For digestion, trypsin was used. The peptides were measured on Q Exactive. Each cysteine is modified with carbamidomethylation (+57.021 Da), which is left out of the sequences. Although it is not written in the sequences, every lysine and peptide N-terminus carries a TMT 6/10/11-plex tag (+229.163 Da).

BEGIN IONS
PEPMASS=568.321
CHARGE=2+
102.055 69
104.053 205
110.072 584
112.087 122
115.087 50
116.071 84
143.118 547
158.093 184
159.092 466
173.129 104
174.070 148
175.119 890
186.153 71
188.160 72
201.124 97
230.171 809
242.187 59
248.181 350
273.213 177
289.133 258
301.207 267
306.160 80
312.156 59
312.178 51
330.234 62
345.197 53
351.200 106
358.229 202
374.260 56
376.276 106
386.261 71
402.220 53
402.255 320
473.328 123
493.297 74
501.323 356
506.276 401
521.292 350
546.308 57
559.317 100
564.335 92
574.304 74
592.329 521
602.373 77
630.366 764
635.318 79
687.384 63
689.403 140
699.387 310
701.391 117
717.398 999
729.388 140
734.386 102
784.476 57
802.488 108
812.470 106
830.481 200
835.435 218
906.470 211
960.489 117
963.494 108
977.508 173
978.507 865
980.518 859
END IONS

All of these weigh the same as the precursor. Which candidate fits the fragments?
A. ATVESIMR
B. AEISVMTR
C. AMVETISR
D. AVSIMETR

Answer: A (ATVESIMR). The number of matched b and y ions is 12 for A, 5 for B, 3 for C and 3 for D.

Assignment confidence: 99%
Annotated peaks: b5 = 717.398 | y1 = 175.119 | whole tag = 230.171 | b4 = 630.366 | y4 = 506.276 | b3 = 501.323 | b2 = 402.255 | b5-H2O = 699.387 | b1 = 301.207 | y2-NH3 = 289.133 | y7 = 835.435 | imm. M = 104.053 | b6 = 830.481 | y1-NH3 = 158.093 | a1 = 273.213 | a5 = 689.403 | a3 = 473.328 | imm. R-NH3 = 112.087 | a6 = 802.488 | b6-H2O = 812.470 | internal TV-CO = 173.129 | y6 = 734.386 | precursor-H2O²⁺ = 559.317 | internal TV = 201.124 | y2 = 306.160 | y5 = 635.318 | a4 = 602.373 | imm. E = 102.055 | a2 = 374.260 | y3-NH3 = 402.220